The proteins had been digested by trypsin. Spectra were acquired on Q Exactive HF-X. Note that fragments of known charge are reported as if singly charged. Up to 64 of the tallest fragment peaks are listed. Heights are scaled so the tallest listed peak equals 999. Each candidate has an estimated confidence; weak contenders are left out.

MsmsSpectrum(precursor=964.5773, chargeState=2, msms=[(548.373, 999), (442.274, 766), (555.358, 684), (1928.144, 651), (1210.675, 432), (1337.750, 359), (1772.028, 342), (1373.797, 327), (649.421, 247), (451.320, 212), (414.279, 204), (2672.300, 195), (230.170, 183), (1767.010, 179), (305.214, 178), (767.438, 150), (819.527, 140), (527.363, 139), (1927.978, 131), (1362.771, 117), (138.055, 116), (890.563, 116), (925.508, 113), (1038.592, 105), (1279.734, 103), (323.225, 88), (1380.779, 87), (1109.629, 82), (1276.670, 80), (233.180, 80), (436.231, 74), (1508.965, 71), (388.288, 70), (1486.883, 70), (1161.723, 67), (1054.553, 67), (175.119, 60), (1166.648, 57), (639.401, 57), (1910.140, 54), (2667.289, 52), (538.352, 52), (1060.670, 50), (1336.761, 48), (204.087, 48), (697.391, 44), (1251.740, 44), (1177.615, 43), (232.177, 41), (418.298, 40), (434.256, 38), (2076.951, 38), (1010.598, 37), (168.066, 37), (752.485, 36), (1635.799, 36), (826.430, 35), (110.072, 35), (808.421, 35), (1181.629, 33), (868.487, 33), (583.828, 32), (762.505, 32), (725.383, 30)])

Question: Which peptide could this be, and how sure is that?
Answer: (tmtpro)-HLPDTGIAGLTPK(tmtpro)
P(correct): 99%
Other contenders: nothing close

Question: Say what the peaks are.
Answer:
imm. H 110.072
whole tag 305.214
a1+ 414.279
b1+ 442.274
y1+ 451.320
a2+ 527.363
y2+ 548.373
b2+ 555.358
b9++ 583.828
y3+ 649.421
y4+ 762.505
b4+ 767.438
y5+ 819.527
b5+ 868.487
y6+ 890.563
b6+ 925.508
a7+ 1010.598
b7+ 1038.592
y8+ 1060.670
b8+ 1109.629
y9+ 1161.723
b9+ 1166.648
a10+ 1251.740
b10+ 1279.734
b11-H2O+ 1362.771
y11+ 1373.797
b11+ 1380.779
y12+ 1486.883
prec+ 1928.144